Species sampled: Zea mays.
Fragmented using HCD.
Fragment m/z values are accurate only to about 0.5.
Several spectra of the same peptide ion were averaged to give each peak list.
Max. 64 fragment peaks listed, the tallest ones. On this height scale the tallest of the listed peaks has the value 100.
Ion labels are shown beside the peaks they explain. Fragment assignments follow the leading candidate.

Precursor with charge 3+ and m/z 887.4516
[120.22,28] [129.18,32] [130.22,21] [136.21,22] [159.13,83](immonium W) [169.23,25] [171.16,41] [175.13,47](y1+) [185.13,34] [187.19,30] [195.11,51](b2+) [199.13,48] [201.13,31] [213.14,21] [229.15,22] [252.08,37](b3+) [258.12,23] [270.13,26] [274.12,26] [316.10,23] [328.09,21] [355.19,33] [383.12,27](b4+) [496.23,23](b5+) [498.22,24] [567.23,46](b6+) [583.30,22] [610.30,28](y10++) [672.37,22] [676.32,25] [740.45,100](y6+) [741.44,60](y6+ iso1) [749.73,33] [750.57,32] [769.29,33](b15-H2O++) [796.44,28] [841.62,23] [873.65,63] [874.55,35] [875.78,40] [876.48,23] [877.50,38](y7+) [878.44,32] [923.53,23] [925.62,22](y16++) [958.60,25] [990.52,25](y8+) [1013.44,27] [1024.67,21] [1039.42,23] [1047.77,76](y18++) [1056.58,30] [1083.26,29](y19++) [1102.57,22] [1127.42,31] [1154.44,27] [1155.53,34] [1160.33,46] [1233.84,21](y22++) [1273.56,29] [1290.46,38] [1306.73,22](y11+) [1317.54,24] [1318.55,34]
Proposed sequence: GHGMLAPFTAGWQSNDLHPLIIER
How sure: secure, 99%
Theoretical neutral mass: 2659.3329 Da; Intensity explained: 36%; Bonds covered: 12 of 23; Order taken from the database: G1-H2, P7-F8, T9-Q13, N15-D16, P19-E23